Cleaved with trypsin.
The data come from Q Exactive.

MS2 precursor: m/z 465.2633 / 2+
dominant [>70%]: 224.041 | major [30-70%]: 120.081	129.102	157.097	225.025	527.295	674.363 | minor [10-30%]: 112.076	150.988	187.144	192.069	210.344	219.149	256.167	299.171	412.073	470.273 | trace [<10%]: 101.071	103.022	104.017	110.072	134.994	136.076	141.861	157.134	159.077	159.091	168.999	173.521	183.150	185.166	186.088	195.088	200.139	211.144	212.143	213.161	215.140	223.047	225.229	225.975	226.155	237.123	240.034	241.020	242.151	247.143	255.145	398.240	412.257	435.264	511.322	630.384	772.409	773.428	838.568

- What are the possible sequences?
  GVVFGPTPR (confidence 0.98)

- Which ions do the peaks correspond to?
  imm F: 120.081
a2: 129.102
b2: 157.097
y2-NH3: 255.145
b3: 256.167
y4: 470.273
y5: 527.295
y6: 674.363
y7: 773.428

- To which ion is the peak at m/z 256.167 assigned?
  At m/z 256.167 the ion is b3, which denotes the first 3 residues (GVV), charge 1+.